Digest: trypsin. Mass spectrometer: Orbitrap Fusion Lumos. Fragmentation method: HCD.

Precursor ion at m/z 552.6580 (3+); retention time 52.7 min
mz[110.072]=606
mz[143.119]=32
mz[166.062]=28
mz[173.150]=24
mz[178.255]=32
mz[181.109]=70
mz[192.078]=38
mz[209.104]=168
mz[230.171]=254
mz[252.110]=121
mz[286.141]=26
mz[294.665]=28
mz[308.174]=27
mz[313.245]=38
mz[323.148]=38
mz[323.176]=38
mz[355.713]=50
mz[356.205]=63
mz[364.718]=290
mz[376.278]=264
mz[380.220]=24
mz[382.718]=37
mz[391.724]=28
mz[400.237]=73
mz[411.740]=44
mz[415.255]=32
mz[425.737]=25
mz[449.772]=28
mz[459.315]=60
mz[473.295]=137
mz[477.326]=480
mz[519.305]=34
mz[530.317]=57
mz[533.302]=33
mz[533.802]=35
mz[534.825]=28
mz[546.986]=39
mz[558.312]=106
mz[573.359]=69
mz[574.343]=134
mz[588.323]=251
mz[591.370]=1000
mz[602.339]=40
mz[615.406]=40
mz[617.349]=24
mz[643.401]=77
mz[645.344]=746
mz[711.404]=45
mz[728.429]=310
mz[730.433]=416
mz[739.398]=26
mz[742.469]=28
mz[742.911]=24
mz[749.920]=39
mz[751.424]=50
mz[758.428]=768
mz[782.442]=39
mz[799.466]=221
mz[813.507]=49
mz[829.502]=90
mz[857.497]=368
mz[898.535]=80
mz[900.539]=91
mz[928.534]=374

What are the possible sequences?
{"DK(+229.16)DGIVAHNTK(+229.16)": 0.99}

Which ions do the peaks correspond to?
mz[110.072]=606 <imm. H>
mz[143.119]=32 <unknown>
mz[166.062]=28 <unknown>
mz[173.150]=24 <unknown>
mz[178.255]=32 <unknown>
mz[181.109]=70 <internal AH-CO>
mz[192.078]=38 <unknown>
mz[209.104]=168 <internal AH>
mz[230.171]=254 <intact tag>
mz[252.110]=121 <internal HN>
mz[286.141]=26 <internal DGI>
mz[294.665]=28 <b3++>
mz[308.174]=27 <internal VAH>
mz[313.245]=38 <unknown>
mz[323.148]=38 <internal AHN>
mz[323.176]=38 <b4++>
mz[355.713]=50 <y4-H2O++>
mz[356.205]=63 <y4-NH3++>
mz[364.718]=290 <y4++>
mz[376.278]=264 <y1>
mz[380.220]=24 <unknown>
mz[382.718]=37 <unknown>
mz[391.724]=28 <y5-NH3++>
mz[400.237]=73 <y5++>
mz[411.740]=44 <unknown>
mz[415.255]=32 <unknown>
mz[425.737]=25 <unknown>
mz[449.772]=28 <y6++>
mz[459.315]=60 <y2-H2O>
mz[473.295]=137 <b2>
mz[477.326]=480 <y2>
mz[519.305]=34 <unknown>
mz[530.317]=57 <internal K(+229.16)DG>
mz[533.302]=33 <b8++>
mz[533.802]=35 <b8++ isotope>
mz[534.825]=28 <y8++>
mz[546.986]=39 <parent-NH3+++>
mz[558.312]=106 <unknown>
mz[573.359]=69 <y3-H2O>
mz[574.343]=134 <y3-NH3>
mz[588.323]=251 <b3>
mz[591.370]=1000 <y3>
mz[602.339]=40 <unknown>
mz[615.406]=40 <unknown>
mz[617.349]=24 <a4>
mz[643.401]=77 <internal K(+229.16)DGI>
mz[645.344]=746 <b4>
mz[711.404]=45 <y4-NH3>
mz[728.429]=310 <y4>
mz[730.433]=416 <a5>
mz[739.398]=26 <unknown>
mz[742.469]=28 <unknown>
mz[742.911]=24 <unknown>
mz[749.920]=39 <unknown>
mz[751.424]=50 <unknown>
mz[758.428]=768 <b5>
mz[782.442]=39 <y5-NH3>
mz[799.466]=221 <y5>
mz[813.507]=49 <unknown>
mz[829.502]=90 <a6>
mz[857.497]=368 <b6>
mz[898.535]=80 <y6>
mz[900.539]=91 <a7>
mz[928.534]=374 <b7>

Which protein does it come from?
4Fe-4S ferredoxin iron-sulfur binding domain protein (Dhaf_3360, B8G2M8), residues 122 to 132.

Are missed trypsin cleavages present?
1 missed: after K2.

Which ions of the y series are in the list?
y1, y2, y3, y4, y5, y6 and y8.

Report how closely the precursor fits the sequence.
The error is +6.8 ppm relative to the theoretical m/z of 552.6542.